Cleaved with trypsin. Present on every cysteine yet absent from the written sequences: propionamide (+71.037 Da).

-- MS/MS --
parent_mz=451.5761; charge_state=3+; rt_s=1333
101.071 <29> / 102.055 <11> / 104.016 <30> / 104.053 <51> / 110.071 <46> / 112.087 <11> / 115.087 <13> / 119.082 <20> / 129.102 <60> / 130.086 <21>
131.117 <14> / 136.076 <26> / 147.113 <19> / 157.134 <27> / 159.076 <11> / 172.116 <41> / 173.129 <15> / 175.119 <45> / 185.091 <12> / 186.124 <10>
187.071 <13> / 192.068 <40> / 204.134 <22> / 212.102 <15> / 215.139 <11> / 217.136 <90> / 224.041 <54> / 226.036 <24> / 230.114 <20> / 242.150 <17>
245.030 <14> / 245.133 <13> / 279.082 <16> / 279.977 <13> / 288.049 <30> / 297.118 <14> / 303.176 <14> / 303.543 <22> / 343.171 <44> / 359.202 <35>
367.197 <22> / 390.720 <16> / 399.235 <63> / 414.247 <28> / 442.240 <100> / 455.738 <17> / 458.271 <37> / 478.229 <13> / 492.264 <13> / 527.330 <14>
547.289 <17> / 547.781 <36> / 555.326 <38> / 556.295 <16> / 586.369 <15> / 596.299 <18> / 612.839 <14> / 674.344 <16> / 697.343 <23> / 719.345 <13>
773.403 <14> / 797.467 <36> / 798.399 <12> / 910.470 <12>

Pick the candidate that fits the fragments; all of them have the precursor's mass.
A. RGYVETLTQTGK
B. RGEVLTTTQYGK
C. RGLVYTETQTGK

The answer is B.

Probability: 99%
Fragment matches: 147.113 is y1 +K; 204.134 is y2 +G; 367.197 is y3 +Y; 596.299 is y5 +TQ; 697.343 is y6 +T; 798.399 is y7 +T; 343.171 is b3 +RGE; 442.240 is b4 +V; 555.326 is b5 +L; 129.102 is y1-H2O; 130.086 is y1-NH3; 186.124 is y2-H2O; 478.229 is y4-NH3; 414.247 is a4; 527.330 is a5; 101.071 is imm. Q; 102.055 is imm. E; 112.087 is imm. R-NH3; 136.076 is imm. Y